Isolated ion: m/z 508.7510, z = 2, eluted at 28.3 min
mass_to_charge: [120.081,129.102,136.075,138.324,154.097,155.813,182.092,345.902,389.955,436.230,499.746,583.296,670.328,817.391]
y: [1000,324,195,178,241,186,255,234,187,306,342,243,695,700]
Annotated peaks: y3 +FNR = 436.230, y4 +F = 583.296, y5 +S = 670.328, y6 +F = 817.391, b2-H2O = 182.092, precursor-H2O^2 = 499.746, imm(F) = 120.081
Rank 1: QAFSFFNR - 99%
Precursor error: -0.1 ppm | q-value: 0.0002 | Observed mass: 1015.487 Da

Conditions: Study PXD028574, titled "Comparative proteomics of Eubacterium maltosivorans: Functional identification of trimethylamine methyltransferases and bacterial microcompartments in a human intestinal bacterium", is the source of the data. Source species: Eubacterium maltosivorans. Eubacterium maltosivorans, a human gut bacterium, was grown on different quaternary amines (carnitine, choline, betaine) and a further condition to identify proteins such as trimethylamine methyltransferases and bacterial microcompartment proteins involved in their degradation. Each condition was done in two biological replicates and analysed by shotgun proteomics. Sample conditions: material: cells; medium: basal medium with 2.5 g/L peptone and 2.5 g/L yeast extract; time: late exponential phase. Protease: trypsin. Peptides were fragmented with HCD and the spectra were recorded on Orbitrap Exploris 480.